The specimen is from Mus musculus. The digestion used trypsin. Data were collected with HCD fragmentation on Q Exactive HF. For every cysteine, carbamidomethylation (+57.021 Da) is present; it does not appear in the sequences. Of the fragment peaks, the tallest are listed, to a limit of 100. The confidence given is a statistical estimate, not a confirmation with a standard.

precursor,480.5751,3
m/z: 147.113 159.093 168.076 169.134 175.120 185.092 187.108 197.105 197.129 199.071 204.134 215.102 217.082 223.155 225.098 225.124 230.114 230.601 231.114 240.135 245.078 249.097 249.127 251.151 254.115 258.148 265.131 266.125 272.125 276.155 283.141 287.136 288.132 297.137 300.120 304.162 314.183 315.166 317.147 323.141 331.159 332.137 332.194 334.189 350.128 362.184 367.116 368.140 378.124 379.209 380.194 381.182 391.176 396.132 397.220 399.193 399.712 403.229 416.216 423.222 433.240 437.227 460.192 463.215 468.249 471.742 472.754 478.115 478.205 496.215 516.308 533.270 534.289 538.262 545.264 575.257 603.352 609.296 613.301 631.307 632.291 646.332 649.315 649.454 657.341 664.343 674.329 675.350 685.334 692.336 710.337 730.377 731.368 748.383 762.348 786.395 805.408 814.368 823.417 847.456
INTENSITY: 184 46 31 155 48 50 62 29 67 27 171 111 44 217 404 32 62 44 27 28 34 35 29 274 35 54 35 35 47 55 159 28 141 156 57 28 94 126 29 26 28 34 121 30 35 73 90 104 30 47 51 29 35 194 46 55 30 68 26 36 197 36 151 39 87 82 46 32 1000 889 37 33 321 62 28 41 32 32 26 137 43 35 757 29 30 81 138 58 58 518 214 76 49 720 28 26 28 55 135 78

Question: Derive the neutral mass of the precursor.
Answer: A neutral mass of 1438.703 Da follows from (m/z − 1.00728) × 3.

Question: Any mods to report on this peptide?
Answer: Modifications to report: none.

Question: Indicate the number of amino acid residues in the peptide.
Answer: Number of residues: 14.

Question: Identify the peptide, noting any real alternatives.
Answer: HSPSSPVVDTTQGK
Confidence: secure, 99%

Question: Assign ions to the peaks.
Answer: y1 at 147.113, PV-CO internal at 169.134, SP internal at 185.092, y2-NH3 at 187.108, a2 at 197.105, PV internal at 197.129, DT-H2O internal at 199.071, y2 at 204.134, VD internal at 215.102, DT internal at 217.082, b2 at 225.098, TQ internal at 230.114, SPS-H2O internal at 254.115, SPS internal at 272.125, TQG internal at 287.136, b6-H2O++ at 288.132, b6++ at 297.137, y3-H2O at 314.183, y3-NH3 at 315.166, TTQ internal at 331.159, y3 at 332.194, b4-H2O at 391.176, y4-NH3 at 416.216, y4 at 433.240, PSSPV internal at 468.249, y9++ at 472.754, b5-H2O at 478.205, b5 at 496.215, y5 at 534.289, b6-H2O at 575.257, y6-H2O at 631.307, y6-NH3 at 632.291, y6 at 649.315, a7 at 664.343, b7-H2O at 674.329, b7 at 692.336, y7-H2O at 730.377, y7 at 748.383, y8 at 847.456

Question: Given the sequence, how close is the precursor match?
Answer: The error is -1.2 ppm relative to the theoretical m/z of 480.5757.

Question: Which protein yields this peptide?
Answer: Carboxylic ester hydrolase (Ces1b, D3Z5G7), residues 19 to 32.

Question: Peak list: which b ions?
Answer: b2, b5, b6 and b7.

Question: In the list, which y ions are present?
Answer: y1, y2, y3, y4, y5, y6, y7, y8 and y9.